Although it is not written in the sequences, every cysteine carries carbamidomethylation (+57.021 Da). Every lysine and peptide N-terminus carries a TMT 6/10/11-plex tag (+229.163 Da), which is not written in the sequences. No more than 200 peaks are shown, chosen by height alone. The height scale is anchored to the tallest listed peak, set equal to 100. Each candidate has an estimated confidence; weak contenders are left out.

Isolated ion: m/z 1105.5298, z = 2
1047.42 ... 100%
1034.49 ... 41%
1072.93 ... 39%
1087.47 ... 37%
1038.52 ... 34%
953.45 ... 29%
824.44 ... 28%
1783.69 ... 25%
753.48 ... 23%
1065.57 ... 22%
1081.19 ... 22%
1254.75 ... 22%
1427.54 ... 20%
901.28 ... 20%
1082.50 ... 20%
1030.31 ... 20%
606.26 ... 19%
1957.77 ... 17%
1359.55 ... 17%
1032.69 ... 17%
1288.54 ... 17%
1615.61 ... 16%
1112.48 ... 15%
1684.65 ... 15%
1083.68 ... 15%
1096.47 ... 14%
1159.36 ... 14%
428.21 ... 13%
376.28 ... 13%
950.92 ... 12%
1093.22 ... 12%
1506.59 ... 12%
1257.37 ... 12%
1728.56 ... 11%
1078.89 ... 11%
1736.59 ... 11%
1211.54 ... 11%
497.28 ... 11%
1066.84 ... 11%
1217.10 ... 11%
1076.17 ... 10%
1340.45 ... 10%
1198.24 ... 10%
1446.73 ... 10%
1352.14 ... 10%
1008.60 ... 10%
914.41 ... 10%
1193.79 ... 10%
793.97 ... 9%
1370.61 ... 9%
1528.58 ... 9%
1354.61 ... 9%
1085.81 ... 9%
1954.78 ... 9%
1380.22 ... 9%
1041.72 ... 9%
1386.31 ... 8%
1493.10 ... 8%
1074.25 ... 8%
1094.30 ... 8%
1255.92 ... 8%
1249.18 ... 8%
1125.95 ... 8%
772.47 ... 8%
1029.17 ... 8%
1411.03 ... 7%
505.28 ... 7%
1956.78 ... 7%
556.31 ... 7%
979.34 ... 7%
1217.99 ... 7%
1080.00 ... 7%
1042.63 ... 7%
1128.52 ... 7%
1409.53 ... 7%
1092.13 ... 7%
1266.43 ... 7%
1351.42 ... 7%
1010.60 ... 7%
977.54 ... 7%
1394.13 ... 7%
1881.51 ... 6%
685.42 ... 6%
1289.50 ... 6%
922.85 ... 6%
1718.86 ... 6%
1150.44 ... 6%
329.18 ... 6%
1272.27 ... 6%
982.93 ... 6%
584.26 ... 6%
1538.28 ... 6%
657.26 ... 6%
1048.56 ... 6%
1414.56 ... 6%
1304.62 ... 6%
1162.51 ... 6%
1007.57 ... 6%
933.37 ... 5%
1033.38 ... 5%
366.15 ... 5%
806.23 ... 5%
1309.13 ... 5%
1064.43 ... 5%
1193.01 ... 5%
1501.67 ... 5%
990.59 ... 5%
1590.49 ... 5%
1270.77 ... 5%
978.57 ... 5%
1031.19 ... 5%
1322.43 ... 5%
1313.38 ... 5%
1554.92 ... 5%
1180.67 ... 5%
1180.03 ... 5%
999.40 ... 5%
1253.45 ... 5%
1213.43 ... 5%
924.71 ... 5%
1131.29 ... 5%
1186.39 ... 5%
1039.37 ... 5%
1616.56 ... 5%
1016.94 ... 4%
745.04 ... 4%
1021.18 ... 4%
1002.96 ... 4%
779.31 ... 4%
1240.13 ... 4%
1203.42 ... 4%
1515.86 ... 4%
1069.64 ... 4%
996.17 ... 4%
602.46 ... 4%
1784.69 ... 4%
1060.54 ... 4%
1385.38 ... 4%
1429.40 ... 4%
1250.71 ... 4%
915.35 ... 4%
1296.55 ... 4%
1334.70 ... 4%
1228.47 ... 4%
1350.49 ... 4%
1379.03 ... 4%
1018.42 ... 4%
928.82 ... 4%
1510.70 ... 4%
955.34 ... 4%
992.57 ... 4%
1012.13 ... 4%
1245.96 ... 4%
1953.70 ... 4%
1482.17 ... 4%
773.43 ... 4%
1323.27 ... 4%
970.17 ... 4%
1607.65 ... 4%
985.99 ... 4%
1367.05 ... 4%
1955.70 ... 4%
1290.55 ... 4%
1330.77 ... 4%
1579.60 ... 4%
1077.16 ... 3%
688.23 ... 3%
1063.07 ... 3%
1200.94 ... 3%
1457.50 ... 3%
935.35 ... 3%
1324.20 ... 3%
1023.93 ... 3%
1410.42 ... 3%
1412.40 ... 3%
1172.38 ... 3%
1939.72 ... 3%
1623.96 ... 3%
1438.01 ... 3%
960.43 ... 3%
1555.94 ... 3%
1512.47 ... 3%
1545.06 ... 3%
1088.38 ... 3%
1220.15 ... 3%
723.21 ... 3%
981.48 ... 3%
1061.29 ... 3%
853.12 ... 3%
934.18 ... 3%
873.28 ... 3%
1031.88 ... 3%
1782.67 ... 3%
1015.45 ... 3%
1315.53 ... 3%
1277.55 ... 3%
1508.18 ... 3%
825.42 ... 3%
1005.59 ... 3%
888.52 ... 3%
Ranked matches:
* VVS(+79.97)STSEEEEAFTEK 0.55
* VVSS(+79.97)TSEEEEAFTEK 0.25
* VVSST(+79.97)SEEEEAFTEK 0.10
* VVSSTS(+79.97)EEEEAFTEK 0.05
The site of the modification is ambiguous.
Source protein: Oxidation resistance protein 1 (OXR1, Q8N573); Location: 199-213; Precursor neutral mass: 2209.045 Da
Peak assignments under the best match: 329.18 b1+, 376.28 y1+, 428.21 b2+, 497.28 b3-H3PO4+, 505.28 y2+, 584.26 b4-H3PO4+, 606.26 y3+, 685.42 b5-H3PO4+, 753.48 y4+, 772.47 b6-H3PO4+, 773.43 b6-H3PO4+ isotope, 824.44 y5+, 825.42 y5+ isotope, 953.45 y6+, 981.48 b7-H2O+, 999.40 b7+, 1082.50 y7+, 1083.68 y7+ isotope, 1096.47 precursor-H2O++, 1128.52 b8+, 1211.54 y8+, 1257.37 b9+, 1288.54 b10-H3PO4+, 1289.50 b10-H3PO4+ isotope, 1340.45 y9+, 1359.55 b11-H3PO4+, 1427.54 y10+, 1457.50 b11+, 1506.59 b12-H3PO4+, 1510.70 y11-H2O+, 1528.58 y11+, 1607.65 b13-H3PO4+, 1615.61 y12+, 1616.56 y12+ isotope, 1684.65 y13-H3PO4+, 1782.67 y13+, 1783.69 y14-H3PO4+, 1784.69 y14-H3PO4+ isotope

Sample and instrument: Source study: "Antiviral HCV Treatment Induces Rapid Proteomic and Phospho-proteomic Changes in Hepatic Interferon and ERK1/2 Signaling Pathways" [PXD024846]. Species: Homo sapiens. Recorded for this sample: material: liver biopsy; clinical group: chronic hepatitis C virus infection; treatment: before and after direct-acting antiviral therapy mixed in TMT plex. The instrument used was Orbitrap Fusion. Fragment tolerance: 0.5 m/z.